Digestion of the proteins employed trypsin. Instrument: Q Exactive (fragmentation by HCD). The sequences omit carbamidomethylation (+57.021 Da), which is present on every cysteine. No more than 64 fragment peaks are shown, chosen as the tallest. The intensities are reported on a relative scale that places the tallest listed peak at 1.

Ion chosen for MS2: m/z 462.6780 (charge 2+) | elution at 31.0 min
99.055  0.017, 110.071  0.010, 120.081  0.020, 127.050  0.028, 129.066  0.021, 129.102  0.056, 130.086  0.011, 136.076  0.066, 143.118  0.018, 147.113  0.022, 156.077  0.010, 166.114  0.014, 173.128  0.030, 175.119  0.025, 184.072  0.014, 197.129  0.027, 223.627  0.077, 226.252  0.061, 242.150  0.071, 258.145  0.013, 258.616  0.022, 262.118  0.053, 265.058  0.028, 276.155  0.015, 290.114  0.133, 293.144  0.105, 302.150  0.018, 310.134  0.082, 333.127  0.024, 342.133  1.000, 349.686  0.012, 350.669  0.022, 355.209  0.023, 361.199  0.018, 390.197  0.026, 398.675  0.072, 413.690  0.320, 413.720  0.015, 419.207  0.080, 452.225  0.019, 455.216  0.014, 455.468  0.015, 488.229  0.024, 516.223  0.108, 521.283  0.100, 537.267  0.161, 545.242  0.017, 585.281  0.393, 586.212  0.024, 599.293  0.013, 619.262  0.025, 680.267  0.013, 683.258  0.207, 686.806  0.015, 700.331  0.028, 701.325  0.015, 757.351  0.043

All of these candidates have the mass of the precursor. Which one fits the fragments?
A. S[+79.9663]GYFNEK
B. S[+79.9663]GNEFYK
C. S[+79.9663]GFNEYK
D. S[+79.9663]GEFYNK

Option A: S[+79.9663]GYFNEK. Matched ions (b and y): 7 for A, 4 for B, 4 for C and 4 for D.

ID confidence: 0.99
Ions assigned: 120.081: imm. F, 127.050: b2-H3PO4, 129.102: y1-H2O, 130.086: y1-NH3, 136.076: imm. Y, 147.113: y1, 258.145: y2-H2O, 276.155: y2, 290.114: b3-H3PO4, 350.669: y5(2+), 390.197: y3, 413.690: parent-H3PO4(2+), 537.267: y4, 680.267: b6-H3PO4, 700.331: y5, 757.351: y6